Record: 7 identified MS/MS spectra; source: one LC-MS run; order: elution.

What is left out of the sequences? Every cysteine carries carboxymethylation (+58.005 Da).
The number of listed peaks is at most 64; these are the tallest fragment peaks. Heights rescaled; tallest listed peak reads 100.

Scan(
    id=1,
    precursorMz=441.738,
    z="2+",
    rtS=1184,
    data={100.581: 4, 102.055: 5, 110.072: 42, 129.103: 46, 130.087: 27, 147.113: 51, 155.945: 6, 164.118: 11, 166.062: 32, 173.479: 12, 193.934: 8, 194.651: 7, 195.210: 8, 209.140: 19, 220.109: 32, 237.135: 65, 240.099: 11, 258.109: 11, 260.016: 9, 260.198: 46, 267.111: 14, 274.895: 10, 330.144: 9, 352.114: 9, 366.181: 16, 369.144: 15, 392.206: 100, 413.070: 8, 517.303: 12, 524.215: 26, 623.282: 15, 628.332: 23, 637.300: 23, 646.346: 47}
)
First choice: VHEQELK (prob. 95%)
What each peak is:
392.206: y6++
237.135: b2
147.113: y1
646.346: y5
260.198: y2
129.103: y1-H2O
110.072: imm(H)
130.087: y1-NH3
524.215: int(HEQE)
628.332: y5-H2O
209.140: a2
366.181: b3
623.282: b5
267.111: int(HE)
517.303: y4
258.109: int(EQ)
240.099: int(EQ-H2O)
102.055: imm(E)

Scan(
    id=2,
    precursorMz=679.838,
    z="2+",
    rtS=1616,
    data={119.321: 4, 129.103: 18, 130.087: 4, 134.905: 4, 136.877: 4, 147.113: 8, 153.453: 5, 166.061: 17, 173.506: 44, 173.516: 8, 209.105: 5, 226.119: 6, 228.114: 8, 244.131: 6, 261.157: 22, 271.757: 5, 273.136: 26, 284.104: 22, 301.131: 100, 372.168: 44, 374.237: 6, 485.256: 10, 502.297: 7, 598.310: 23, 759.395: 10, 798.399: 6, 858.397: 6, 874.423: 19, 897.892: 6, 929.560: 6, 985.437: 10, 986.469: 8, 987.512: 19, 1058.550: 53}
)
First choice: YHAIDQEQINK (prob. 99%)
What each peak is:
301.131: b2
1058.550: y9
372.168: b3
273.136: a2
598.310: y10++
261.157: y2
874.423: y7
987.512: y8
129.103: y1-H2O
485.256: b4
759.395: y6
985.437: b8
147.113: y1
502.297: y4
374.237: y3
244.131: y2-NH3
209.105: int(HA)
130.087: y1-NH3

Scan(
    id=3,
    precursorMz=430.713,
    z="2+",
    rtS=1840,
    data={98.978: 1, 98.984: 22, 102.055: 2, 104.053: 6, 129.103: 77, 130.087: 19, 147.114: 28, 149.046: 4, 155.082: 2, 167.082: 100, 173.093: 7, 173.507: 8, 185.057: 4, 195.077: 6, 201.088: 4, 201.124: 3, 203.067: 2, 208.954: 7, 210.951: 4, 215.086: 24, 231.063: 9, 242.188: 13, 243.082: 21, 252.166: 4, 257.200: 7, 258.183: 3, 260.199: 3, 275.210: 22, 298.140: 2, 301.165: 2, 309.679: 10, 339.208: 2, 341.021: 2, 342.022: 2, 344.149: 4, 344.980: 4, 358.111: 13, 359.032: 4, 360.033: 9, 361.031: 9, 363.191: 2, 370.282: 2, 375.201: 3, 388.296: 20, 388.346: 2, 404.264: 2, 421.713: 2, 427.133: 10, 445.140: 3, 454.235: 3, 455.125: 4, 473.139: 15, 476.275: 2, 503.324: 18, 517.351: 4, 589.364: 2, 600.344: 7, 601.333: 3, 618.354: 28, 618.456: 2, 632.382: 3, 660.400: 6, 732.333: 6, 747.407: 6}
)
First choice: (pyro)-QMDDLKK (prob. 99%)
What each peak is:
129.103: y1-H2O
147.114: y1
618.354: y5
215.086: a2
275.210: y2
243.082: b2
388.296: y3
130.087: y1-NH3
503.324: y4
473.139: b4
358.111: b3
309.679: y5++
257.200: y2-H2O
600.344: y5-H2O
104.053: imm(M)
344.149: int(DDL)
455.125: b4-H2O
252.166: y4++
258.183: y2-NH3
445.140: a4
375.201: y6++
601.333: y5-NH3
421.713: precursor-H2O++
301.165: y5-NH3++

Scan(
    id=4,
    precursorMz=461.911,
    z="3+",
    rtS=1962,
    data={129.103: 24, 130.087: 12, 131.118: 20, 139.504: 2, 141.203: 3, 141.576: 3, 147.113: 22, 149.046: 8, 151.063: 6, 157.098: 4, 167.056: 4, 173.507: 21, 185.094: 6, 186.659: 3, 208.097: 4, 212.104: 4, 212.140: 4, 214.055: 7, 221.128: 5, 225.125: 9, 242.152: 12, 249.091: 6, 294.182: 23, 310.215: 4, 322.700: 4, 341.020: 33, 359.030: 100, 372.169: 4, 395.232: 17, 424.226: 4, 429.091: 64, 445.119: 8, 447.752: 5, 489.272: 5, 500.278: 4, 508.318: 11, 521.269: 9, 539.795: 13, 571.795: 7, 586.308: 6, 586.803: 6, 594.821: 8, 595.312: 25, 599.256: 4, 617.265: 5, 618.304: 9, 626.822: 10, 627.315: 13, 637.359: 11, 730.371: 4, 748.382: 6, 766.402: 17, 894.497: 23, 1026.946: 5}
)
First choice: LQTM(ox)KEELTFK (prob. 99%)
What each peak is:
129.103: y1-H2O
894.497: y7
294.182: y2
147.113: y1
766.402: y6
395.232: y3
627.315: y10-NH3++
539.795: y9-CH4SO++
242.152: b2
130.087: y1-NH3
637.359: y5
508.318: y4
626.822: y10-H2O++
225.125: b2-NH3
521.269: y8++
571.795: y9++
489.272: y8-CH4SO++
447.752: y7++
500.278: int(KEEL)

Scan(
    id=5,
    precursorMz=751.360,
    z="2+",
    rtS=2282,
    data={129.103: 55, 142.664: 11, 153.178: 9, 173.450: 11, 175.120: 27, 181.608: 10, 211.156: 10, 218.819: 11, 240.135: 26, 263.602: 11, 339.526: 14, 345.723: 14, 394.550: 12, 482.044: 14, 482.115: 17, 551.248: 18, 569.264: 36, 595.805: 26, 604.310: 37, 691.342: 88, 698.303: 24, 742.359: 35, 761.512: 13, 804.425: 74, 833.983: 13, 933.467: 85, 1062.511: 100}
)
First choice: (pyro)-QAEKEELSSLNDR (prob. 99%)
What each peak is:
1062.511: y9
691.342: y6
933.467: y8
804.425: y7
604.310: y5
569.264: b5
742.359: precursor-H2O++
175.120: y1
595.805: y10++
698.303: b6
551.248: b5-H2O

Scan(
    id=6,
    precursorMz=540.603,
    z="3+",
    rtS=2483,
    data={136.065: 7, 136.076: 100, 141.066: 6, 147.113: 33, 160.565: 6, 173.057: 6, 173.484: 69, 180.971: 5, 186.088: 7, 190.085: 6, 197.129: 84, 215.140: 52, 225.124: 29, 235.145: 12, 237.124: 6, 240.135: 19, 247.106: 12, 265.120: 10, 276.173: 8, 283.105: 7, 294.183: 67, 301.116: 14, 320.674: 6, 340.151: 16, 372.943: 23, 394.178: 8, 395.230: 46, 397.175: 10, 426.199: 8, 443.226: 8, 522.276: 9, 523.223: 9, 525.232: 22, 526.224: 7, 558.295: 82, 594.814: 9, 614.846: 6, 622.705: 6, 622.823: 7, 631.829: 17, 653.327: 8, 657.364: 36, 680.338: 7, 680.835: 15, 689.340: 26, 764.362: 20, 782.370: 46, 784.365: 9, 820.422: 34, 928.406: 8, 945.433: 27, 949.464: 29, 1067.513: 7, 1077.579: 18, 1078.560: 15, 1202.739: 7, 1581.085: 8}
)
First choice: ELDGQKEYVYTFK (prob. 99%)
What each peak is:
136.076: imm(Y)
558.295: y4
294.183: y2
215.140: a2
782.370: b7-H2O
395.230: y3
657.364: y5
820.422: y6
147.113: y1
225.124: b2-H2O
949.464: y7
945.433: b8-H2O
689.340: y11++
525.232: b5-H2O
631.829: y10++
340.151: b3-H2O
301.116: int(DGQ)
247.106: int(YT-H2O)
265.120: int(YT)
397.175: b4-H2O
276.173: y2-H2O
653.327: b6-H2O
443.226: int(GQKE)
622.823: y10-H2O++
680.338: y11-H2O++
186.088: int(GQ)
237.124: int(YT-CO)
320.674: y5-NH3++
173.057: int(DG)

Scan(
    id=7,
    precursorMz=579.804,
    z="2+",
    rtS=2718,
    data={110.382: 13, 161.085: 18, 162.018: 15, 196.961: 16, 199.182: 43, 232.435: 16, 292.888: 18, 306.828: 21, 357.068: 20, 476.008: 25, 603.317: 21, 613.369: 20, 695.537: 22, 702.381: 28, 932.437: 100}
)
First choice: LLDDVEGIER (prob. 90%)
What each peak is:
932.437: y8
199.182: a2
702.381: y6
603.317: y5

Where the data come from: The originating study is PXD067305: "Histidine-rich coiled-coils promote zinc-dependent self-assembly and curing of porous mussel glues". Material from Mytilus edulis was analysed. Proteins were digested with trypsin. Analysis was carried out on Orbitrap Fusion.